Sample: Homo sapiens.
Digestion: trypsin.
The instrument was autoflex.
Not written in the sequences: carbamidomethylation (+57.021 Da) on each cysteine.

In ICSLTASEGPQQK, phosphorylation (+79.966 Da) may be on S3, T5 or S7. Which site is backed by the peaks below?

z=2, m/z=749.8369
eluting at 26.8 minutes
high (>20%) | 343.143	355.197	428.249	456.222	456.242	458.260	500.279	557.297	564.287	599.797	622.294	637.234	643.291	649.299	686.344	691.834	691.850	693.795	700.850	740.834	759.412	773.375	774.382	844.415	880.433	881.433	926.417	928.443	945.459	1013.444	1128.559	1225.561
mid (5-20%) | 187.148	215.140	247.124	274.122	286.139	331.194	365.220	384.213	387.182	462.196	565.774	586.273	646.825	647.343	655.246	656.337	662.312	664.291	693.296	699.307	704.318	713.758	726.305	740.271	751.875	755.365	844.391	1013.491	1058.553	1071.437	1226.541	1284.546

On the basis of y9+ at 945.459 and y10+ at 1058.553, the site that fits is S3, not T5. Looking at y7+ at 773.375, y8+ at 844.415 and y9+ at 945.459, the match is with S3, not with S7. Modified at S3: ICS(+79.97)LTASEGPQQK.

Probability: 0.99
Labelled peaks: 215.140 = LT internal; 274.122 = b2+; 343.143 = b3-H3PO4+; 456.222 = b4-H3PO4+; 500.279 = y4+; 557.297 = y5+; 564.287 = y11-H3PO4++; 637.234 = b5-H2O+; 655.246 = b5+; 686.344 = y6+; 693.296 = y12++; 700.850 = precursor-H3PO4++; 740.834 = precursor-H2O++; 755.365 = y7-H2O+; 773.375 = y7+; 844.391 = b8-H3PO4+; 844.415 = y8+; 928.443 = y9-NH3+; 945.459 = y9+; 1058.553 = y10+; 1225.561 = y11+